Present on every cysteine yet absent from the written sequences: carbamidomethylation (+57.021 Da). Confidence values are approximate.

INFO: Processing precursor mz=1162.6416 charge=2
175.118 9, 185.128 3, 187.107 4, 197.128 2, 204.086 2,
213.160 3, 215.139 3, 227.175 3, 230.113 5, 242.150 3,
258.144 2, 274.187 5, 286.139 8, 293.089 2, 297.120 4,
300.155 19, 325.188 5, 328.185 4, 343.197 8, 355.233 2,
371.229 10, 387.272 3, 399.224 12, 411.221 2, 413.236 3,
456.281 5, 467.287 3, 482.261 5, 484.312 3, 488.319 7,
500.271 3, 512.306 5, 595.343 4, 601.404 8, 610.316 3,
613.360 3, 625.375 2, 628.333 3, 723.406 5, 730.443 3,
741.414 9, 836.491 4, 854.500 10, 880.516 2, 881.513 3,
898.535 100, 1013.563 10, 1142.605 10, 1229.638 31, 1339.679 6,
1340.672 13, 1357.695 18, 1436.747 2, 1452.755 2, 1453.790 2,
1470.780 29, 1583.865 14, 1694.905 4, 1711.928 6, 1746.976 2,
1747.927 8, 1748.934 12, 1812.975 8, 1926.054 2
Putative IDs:
  IADVLTQLLQSEDPAELTIVR	99%
PTMs: none; Chemical formula: C102H174N26O35; Theoretical neutral mass: 2323.2635 Da; Intensity explained: 87%; Bonds covered: 18 of 20; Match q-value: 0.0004; Observed mass: 2323.269 Da; Order not fixed by the main ion series: I1-A2, P14-A15
Interpreted peaks: y1+ (175.118) | b2+ (185.128) | int LT-H2O (197.128) | int VL (213.160) | int LT (215.139) | int LL (227.175) | int TQ (230.113) | int QL (242.150) | y2+ (274.187) | int ADV (286.139) | b3+ (300.155) | int LTQ-H2O (325.188) | int DVL (328.185) | int LTQ (343.197) | int QLL (355.233) | a4+ (371.229) | y3+ (387.272) | b4+ (399.224) | int PAEL (411.221) | int LTQL (456.281) | a5+ (484.312) | y4+ (488.319) | b5+ (512.306) | b6-H2O+ (595.343) | y5+ (601.404) | b6+ (613.360) | b7-H2O+ (723.406) | y6+ (730.443) | b7+ (741.414) | b8-H2O+ (836.491) | b8+ (854.500) | y8-NH3+ (881.513) | y8+ (898.535) | y9+ (1013.563) | y10+ (1142.605) | y11+ (1229.638) | y12-H2O+ (1339.679) | y12-NH3+ (1340.672) | y12+ (1357.695) | y13+ (1470.780) | y14+ (1583.865) | y15-NH3+ (1694.905) | y15+ (1711.928) | y16+ (1812.975) | y17+ (1926.054)

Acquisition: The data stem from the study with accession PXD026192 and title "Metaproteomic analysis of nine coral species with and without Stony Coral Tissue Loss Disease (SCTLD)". enzyme=trypsin. Recorded on Orbitrap Fusion Lumos.